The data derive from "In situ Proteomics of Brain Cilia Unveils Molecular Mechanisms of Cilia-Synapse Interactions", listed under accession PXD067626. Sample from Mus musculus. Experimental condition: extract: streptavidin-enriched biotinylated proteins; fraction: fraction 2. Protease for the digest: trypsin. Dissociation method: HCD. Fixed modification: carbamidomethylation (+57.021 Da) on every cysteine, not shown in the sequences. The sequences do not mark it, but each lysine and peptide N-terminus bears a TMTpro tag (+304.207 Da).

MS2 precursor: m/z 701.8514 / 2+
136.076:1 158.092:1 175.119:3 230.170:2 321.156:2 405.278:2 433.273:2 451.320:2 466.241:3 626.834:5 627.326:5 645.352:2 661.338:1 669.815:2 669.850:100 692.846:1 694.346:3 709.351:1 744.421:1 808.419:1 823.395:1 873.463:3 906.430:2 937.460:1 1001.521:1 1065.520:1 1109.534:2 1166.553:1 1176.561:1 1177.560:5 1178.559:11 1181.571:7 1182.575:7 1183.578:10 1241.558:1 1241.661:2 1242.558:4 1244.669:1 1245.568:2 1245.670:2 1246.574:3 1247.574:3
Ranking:
#1 QM[+15.9949]EVEQYR, 0.90
Molecular formula: C53[13C]7H96N14[15N]2O20S
Theoretical neutral mass: 1401.6883 Da
Precursor error: -0.0 ppm
Intensity explained: 63%
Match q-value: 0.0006
Taxon: Mus musculus
Specificity: one end was not made by the enzyme
Ion assignments: 136.076 [imm. Y], 158.092 [y1-NH3], 175.119 [y1], 321.156 [y2-NH3], 405.278 [a1], 433.273 [b1], 466.241 [y3], 645.352 [b3-CH4SO], 669.850 [precursor-CH4SO++], 692.846 [precursor-H2O++], 694.346 [y5], 709.351 [b3], 744.421 [b4-CH4SO], 808.419 [b4], 823.395 [y6], 873.463 [b5-CH4SO], 906.430 [y7-CH4SO], 937.460 [b5], 1001.521 [b6-CH4SO], 1065.520 [b6]